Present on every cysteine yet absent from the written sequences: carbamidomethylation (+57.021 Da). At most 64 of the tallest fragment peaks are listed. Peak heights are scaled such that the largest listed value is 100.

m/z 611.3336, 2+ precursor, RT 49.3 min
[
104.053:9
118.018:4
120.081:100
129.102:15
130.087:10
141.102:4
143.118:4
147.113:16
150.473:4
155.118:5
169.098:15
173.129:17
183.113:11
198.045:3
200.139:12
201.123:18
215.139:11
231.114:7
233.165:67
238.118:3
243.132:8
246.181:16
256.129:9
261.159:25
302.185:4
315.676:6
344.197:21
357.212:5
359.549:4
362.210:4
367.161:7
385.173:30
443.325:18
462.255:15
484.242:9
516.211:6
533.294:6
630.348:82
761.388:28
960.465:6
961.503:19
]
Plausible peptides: {"LFTVMPASEVK": "high"}
Mods: none
Calculated monoisotopic mass: 1220.6475 Da
Mass error: +4.2 ppm
Cleavages seen: 8 of 10
Neutral mass: 1220.653 Da
Residues whose order the peaks leave open: L1-F2, S8-E9
Interpreted peaks: y(1)+ +K (147.113) | y(2)+ +V (246.181) | y(4)+ +SE (462.255) | y(5)+ +A (533.294) | y(6)+ +P (630.348) | y(6)++ (315.676) | y(7)+ +M (761.388) | y(9)+ +TV (961.503) | b(2)+ +LF (261.159) | b(3)+ +T (362.210) | y(1)-H2O+ (129.102) | y(1)-NH3+ (130.087) | y(3)-H2O+ (357.212) | b(3)-H2O+ (344.197) | a(2)+ (233.165) | internal PA-CO (141.102) | internal PA (169.098) | internal TV-CO (173.129) | internal TV-H2O (183.113) | internal TV (201.123) | internal PAS-H2O (238.118) | internal PAS (256.129) | internal PASE (385.173) | internal PASEV (484.242) | imm. M (104.053) | imm. F (120.081)

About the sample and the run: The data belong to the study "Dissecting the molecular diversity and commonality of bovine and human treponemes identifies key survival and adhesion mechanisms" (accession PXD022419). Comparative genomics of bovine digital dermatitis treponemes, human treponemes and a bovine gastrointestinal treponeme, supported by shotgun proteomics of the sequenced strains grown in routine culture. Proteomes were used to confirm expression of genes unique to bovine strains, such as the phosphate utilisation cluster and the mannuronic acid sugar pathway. Conditions of this sample: material: cell pellet. Protease: trypsin. Instrument of acquisition: Q Exactive.